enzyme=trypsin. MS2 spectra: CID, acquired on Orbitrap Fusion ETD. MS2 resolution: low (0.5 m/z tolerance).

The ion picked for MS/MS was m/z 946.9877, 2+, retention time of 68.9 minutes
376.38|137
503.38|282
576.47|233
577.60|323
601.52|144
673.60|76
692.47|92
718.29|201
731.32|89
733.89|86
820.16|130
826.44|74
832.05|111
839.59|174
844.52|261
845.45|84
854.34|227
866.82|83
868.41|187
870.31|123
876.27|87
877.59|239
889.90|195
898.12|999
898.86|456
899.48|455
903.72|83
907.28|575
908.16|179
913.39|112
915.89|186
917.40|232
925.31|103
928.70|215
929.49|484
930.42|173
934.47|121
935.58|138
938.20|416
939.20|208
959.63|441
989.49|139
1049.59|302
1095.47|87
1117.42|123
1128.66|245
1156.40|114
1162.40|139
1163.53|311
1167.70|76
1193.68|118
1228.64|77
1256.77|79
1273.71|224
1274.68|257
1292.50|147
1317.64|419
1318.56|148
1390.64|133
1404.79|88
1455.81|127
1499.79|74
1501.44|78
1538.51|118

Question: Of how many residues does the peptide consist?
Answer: 12 residues long.

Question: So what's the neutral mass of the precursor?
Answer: Computed: 1891.961 Da. Method: (m/z − 1.00728) × 2.

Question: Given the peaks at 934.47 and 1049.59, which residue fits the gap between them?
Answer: The step is 115.12; aspartate (D) has residue mass 115.03 and matches it.

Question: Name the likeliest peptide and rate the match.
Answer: (+229.16)-TTAVEIDY(+79.97)DSLK(+229.16) (almost certain, 99%)

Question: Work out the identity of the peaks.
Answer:
| m/z | ion |
|---|---|
| 376.38 | y1 |
| 576.47 | y3 |
| 934.47 | y5 |
| 1049.59 | y6 |
| 1390.64 | y9 |
| 503.38 | b3 |
| 844.52 | b6 |
| 959.63 | b7 |
| 1317.64 | b9 |
| 1404.79 | b10 |
| 673.60 | y4-H2O |
| 917.40 | y5-NH3 |
| 1274.68 | y8-NH3 |
| 826.44 | b6-H2O |
| 1499.79 | b11-H2O |
| 938.20 | prec-H2O^2 |
| 845.45 | b6 M+1 |
| 1318.56 | b9 M+1 |

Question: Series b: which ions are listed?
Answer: b3, b6, b7, b9 and b10.